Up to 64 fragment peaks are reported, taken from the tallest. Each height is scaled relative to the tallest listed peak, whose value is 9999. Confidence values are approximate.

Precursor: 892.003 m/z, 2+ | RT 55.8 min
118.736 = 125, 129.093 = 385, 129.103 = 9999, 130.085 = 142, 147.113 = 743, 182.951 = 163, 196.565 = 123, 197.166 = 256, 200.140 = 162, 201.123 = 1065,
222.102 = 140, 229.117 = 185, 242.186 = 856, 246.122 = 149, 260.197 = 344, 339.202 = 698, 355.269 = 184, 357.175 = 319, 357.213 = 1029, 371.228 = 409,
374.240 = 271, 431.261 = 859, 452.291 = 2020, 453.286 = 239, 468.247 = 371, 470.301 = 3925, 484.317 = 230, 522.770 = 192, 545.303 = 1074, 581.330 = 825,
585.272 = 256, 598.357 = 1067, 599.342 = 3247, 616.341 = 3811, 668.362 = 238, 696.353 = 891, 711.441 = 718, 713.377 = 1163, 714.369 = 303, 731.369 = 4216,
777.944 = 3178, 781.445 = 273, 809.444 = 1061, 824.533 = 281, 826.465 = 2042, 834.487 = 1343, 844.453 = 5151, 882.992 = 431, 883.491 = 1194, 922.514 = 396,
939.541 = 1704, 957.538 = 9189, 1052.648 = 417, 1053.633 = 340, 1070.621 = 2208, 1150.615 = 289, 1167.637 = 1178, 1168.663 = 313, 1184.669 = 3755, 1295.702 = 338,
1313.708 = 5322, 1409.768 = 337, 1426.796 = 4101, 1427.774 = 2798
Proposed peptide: DLKLENILLDANGNIK
ID confidence: near certain, 99%
Other candidates: none found
Mods: none; Formula: C78H135N21O26; Theoretical neutral mass: 1781.9887 Da; From protein: NUAK family SNF1-like kinase 2 (NUAK2, Q9H093); Protein positions: 175-190; Taxon: Homo sapiens
Explained peaks: 147.113: y1 | 260.197: y2 | 374.240: y3 | 431.261: y4 | 545.303: y5 | 616.341: y6 | 731.369: y7 | 844.453: y8 | 957.538: y9 | 1070.621: y10 | 1184.669: y11 | 1313.708: y12 | 1426.796: y13 | 777.944: y14++ | 834.487: y15++ | 229.117: b2 | 357.213: b3 | 470.301: b4 | 599.342: b5 | 713.377: b6 | 826.465: b7 | 939.541: b8 | 1052.648: b9 | 1409.768: b13 | 129.103: y1-H2O | 130.085: y1-NH3 | 242.186: y2-H2O | 1167.637: y11-NH3 | 1295.702: y12-H2O | 339.202: b3-H2O | 452.291: b4-H2O | 581.330: b5-H2O | 696.353: b6-NH3 | 809.444: b7-NH3 | 922.514: b8-NH3 | 668.362: b12-NH3++ | 201.123: a2 | 882.992: precursor-H2O++ | 883.491: precursor-NH3++ | 355.269: internal LKL | 357.175: internal LEN | 371.228: internal KLE

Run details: Taxonomy: Homo sapiens. Protein digestion was performed with trypsin. The method of fragmentation was HCD.